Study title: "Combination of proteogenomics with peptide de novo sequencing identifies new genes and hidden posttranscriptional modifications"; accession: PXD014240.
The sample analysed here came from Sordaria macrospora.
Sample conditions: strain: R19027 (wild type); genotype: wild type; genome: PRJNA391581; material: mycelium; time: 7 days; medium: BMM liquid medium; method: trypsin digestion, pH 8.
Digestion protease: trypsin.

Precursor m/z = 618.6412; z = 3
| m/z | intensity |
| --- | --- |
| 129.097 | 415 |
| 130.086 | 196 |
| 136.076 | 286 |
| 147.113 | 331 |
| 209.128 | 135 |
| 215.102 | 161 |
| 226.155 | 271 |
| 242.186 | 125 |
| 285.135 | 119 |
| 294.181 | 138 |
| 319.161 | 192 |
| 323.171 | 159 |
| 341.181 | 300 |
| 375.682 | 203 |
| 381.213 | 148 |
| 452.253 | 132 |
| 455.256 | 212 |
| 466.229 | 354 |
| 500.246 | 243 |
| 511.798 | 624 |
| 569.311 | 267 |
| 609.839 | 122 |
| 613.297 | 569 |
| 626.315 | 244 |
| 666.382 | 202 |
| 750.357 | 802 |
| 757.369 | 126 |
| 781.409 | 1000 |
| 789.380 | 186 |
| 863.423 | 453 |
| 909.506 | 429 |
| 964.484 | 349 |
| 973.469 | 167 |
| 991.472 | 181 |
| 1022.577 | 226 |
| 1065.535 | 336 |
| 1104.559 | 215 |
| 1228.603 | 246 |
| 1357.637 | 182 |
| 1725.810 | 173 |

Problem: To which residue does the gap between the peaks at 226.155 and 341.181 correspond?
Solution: The separation is 115.026, consistent with asparagine (N) with deamidation at residue mass 115.027.

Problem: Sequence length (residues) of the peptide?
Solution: It contains 16 residues.

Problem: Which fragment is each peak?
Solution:
- y6, 750.357
- y5, 613.297
- y4, 466.229
- y8, 964.484
- y9, 1065.535
- y1, 147.113
- b3, 341.181
- imm Y, 136.076
- b2, 226.155
- y10, 1228.603
- b6, 626.315
- b10, 1104.559
- y6^2, 375.682
- y1-NH3, 130.086
- y3, 319.161
- b7, 789.380
- y11, 1357.637
- b9, 991.472
- y15, 1725.810
- b9-H2O, 973.469
- b3-H2O, 323.171
- b2-NH3, 209.128
- y13^2, 757.369
- int(HF), 285.135

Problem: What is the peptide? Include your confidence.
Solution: KPN[Deamidated]GVEYTTIHFFGDK (confident, 99%)

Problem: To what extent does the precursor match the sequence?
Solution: That is an error of +1.2 ppm, since the calculated m/z is 618.6405.

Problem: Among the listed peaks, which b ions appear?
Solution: b2, b3, b6, b7, b9 and b10.